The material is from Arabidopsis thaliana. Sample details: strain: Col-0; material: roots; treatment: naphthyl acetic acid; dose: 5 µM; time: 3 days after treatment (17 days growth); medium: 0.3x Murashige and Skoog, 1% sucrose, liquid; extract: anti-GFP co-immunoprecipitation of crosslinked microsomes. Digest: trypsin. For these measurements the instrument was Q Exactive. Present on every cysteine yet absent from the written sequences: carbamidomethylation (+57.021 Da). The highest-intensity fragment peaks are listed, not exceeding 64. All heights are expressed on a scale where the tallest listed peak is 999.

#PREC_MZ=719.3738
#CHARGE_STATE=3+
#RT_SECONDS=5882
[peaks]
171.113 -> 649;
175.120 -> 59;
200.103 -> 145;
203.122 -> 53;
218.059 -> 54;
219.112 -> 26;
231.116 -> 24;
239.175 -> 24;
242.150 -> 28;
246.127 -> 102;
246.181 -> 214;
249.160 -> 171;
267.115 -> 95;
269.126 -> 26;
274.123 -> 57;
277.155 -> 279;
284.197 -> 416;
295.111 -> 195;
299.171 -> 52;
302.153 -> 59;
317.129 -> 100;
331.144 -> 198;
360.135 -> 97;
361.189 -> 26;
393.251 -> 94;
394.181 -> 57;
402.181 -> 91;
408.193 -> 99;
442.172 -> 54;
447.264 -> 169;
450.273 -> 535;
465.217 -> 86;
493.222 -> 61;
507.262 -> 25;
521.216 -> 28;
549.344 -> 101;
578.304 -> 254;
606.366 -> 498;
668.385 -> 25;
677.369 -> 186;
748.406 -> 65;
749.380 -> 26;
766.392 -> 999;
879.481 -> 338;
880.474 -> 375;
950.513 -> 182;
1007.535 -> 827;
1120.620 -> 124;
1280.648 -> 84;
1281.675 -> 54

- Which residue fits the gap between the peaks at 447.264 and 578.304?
  Subtraction gives 131.040, which matches the residue mass of methionine (M) (131.040).

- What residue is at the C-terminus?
  Residue: lysine (K).

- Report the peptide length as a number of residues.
  A total of 20 residues.

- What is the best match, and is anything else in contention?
  AVLYMVAQCLGAICGVGFVK
Confidence in the match: confident
Next best: none in contention

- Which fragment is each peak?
  b2 at 171.113, internal AQ at 200.103, internal MV-CO at 203.122, internal CG at 218.059, internal MV at 231.116, internal LGA at 242.150, internal CL-CO at 246.127, y2 at 246.181, internal LY-CO at 249.160, internal YM-CO at 267.115, internal CL at 274.123, internal LY at 277.155, b3 at 284.197, internal YM at 295.111, internal VAQ at 299.171, internal MVA at 302.153, internal CGV at 317.129, internal CLG at 331.144, internal AQC at 360.135, internal GVGF at 361.189, y3 at 393.251, internal YMV at 394.181, internal QCL at 402.181, internal LYM at 408.193, b4 at 447.264, y4 at 450.273, internal YMVA at 465.217, internal VLYM at 507.262, y5 at 549.344, b5 at 578.304, y6 at 606.366, b6 at 677.369, b7 at 748.406, y7 at 766.392, y8 at 879.481, y9 at 950.513, y10 at 1007.535, y11 at 1120.620, y12 at 1280.648

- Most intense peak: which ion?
  The signal at m/z 766.392 is annotated y7: the last 7 residues (CGVGFVK), charge 1+.

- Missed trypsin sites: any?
  No.